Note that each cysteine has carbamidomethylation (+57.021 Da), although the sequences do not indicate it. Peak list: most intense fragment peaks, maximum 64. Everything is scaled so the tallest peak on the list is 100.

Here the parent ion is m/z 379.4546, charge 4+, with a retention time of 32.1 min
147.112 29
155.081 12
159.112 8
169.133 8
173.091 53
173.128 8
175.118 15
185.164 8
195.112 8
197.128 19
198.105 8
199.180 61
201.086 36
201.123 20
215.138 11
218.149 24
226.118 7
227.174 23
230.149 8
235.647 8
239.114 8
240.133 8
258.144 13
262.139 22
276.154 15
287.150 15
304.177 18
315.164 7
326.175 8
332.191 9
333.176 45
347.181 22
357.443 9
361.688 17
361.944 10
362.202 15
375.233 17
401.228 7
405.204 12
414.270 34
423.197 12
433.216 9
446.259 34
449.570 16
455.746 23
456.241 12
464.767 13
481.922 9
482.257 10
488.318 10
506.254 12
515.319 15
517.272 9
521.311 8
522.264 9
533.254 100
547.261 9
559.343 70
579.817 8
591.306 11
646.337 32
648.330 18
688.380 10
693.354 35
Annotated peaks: 147.112 -> y(1); 362.202 -> y(3); 693.354 -> y(6); 347.181 -> y(6)^2+; 579.817 -> y(10)^2+; 449.570 -> y(12)^3+; 481.922 -> y(13)^3+; 258.144 -> y(2)-NH3; 173.091 -> y(3)-NH3^2+; 482.257 -> y(13)^3+ isotope
What it could be:
1. APSTHVTKPSFSQK, very likely, 90%
PTMs: none
Elemental formula: C67H107N19O21
Theoretical neutral mass: 1513.7889 Da
Precursor mass error: +0.3 ppm
Source protein: Rho GTPase-activating protein 21 (ARHGAP21, Q5T5U3)
Taxon: Homo sapiens
Residues the ladder does not order: S3-T4, H5-K8, P9-F11, S12-Q13

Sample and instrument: This sample is of Homo sapiens origin. Conditions of this sample: strain: RPTEC/TERT1; material: renal proximal tubular epithelial cells; genotype: APEX2 only; extract: streptavidin enrichment of biotinylated proteins. Peptides were generated by digestion with trypsin. Note that the instrument was Q Exactive.